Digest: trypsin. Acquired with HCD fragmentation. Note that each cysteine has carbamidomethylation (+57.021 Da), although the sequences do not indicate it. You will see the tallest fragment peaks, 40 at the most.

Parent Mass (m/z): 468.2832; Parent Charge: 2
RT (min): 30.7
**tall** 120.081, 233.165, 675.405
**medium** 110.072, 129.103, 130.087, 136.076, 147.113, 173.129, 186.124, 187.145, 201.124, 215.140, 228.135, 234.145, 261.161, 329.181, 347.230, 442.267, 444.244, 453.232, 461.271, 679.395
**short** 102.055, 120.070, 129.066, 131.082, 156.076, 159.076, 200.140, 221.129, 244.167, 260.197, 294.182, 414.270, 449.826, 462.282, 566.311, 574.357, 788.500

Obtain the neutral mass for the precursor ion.
934.552 Da, the result of (m/z minus 1.00728) times 2.

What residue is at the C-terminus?
Residue: lysine (K).

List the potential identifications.
FITINLSK (prob. 99%)

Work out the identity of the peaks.
imm. F: 120.081
y1-H2O: 129.103
y1-NH3: 130.087
y1: 147.113
internal LS-CO: 173.129
internal IT-CO: 187.145
internal IN-CO: 200.140
internal LS: 201.124
internal IT: 215.140
internal IN: 228.135
a2: 233.165
y2: 234.145
b2: 261.161
internal TIN: 329.181
y3: 347.230
internal ITIN: 442.267
y4-NH3: 444.244
y4: 461.271
y5: 574.357
y6: 675.405

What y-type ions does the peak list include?
y1, y2, y3, y4, y5 and y6.

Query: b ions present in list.
b2.